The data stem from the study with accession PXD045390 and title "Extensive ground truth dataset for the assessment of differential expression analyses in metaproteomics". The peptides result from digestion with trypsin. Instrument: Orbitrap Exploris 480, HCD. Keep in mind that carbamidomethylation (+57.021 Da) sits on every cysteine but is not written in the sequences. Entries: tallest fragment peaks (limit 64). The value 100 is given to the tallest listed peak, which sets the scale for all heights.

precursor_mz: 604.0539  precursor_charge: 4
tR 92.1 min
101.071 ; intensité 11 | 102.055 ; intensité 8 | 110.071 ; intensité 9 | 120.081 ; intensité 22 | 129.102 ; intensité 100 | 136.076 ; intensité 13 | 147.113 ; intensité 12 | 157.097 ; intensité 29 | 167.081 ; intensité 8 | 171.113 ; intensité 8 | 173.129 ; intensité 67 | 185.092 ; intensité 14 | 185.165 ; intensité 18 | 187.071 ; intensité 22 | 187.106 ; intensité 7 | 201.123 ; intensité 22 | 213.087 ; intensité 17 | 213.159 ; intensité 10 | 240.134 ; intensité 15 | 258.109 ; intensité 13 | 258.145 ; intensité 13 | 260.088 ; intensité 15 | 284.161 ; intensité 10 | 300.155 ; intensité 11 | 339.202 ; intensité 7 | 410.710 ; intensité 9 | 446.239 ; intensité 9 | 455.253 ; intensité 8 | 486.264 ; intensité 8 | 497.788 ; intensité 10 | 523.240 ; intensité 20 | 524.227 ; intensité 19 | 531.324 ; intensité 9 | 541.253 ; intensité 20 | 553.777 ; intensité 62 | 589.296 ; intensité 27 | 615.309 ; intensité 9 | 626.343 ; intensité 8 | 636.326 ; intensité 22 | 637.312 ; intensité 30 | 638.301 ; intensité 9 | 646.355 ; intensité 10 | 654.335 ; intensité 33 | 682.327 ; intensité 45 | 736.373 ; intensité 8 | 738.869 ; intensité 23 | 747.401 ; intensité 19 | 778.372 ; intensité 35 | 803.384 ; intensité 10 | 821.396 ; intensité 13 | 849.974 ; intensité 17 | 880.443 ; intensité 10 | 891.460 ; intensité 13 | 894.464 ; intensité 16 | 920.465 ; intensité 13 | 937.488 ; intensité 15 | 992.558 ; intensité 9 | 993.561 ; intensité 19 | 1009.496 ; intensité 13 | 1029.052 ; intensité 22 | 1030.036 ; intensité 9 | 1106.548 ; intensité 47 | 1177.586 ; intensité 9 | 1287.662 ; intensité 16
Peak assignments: y1 = 147.113, y4 = 531.324, y5 = 646.355, y6 = 747.401, y7 = 894.464, y8 = 1009.496, y9 = 1106.548, y9++ = 553.777, y10 = 1177.586, y10++ = 589.296, y12++ = 682.327, y13++ = 738.869, y16++ = 880.443, b4 = 541.253, b5 = 654.335, b8 = 937.488, y1-H2O = 129.102, b4-H2O = 523.240, b4-NH3 = 524.227, b5-H2O = 636.326, b5-NH3 = 637.312, b7-NH3 = 821.396, b7-H2O++ = 410.710, b8-NH3 = 920.465, a1 = 101.071, a5 = 626.343, PS-H2O internal = 167.081, LG internal = 171.113, PS internal = 185.092, VL-CO internal = 185.165, GE internal = 187.071, SV internal = 187.106, PD internal = 213.087, VL internal = 213.159, GEA internal = 258.109, PSV internal = 284.161, LGE internal = 300.155, E immonium = 102.055, H immonium = 110.071, F immonium = 120.081
Ranked matches:
  QQFHIPSVLGEAPDFTDQQKK, 90%
Mods: none | Calculated monoisotopic mass: 2412.2074 Da | Precursor error: -8.6 ppm | Matched intensity: 67% | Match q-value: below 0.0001 | Protein match: Deoxygenase (RL0802, Q7WYT3) | Position in protein: 229-249 | Residues whose order the peaks leave open: Q1-H4, P6-V8, G10-E11, Q18-K20
Probable second peptide in the scan: GVTVSGDVGLIKPDIAIYETHTK (4+, m/z 604.08): b2 = 157.097, b3 = 258.145, y4 = 486.264, y5 = 615.309, y6 = 778.372, y7 = 891.460, y11 = 1287.662